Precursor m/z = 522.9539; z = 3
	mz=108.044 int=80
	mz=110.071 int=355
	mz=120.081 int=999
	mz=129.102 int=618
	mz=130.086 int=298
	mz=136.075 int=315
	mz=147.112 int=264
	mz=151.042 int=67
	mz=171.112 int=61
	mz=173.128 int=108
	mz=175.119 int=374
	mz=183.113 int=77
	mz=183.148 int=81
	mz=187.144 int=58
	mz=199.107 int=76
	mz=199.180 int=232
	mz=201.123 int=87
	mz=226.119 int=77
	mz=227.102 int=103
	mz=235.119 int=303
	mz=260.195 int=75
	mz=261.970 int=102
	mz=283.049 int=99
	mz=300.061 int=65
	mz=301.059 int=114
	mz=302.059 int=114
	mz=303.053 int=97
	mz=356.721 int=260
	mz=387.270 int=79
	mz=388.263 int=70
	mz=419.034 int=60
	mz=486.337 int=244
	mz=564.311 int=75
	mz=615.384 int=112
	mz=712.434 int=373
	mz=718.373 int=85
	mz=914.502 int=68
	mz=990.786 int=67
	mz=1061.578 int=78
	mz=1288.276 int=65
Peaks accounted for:
  175.119 y1
  387.270 y3
  486.337 y4
  615.384 y5
  712.434 y6
  356.721 y6++
  914.502 y8
  1061.578 y9
  171.112 b2
  718.373 y13-H2O++
  199.107 TP internal
  227.102 PE internal
  235.119 PH internal
  110.071 imm H
  120.081 imm F
Likeliest peptide: IGTPHFMAPEVVLR
Reliability: 0.99
Calculated mass: 1565.8388 Da; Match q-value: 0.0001; Residues whose order the peaks leave open: I1-G2, T3-H5, M7-A8, V12-L13

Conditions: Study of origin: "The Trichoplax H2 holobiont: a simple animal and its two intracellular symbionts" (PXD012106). Derived from Trichoplax sp. H2. The digestion used trypsin. Measured on Q Exactive (HCD).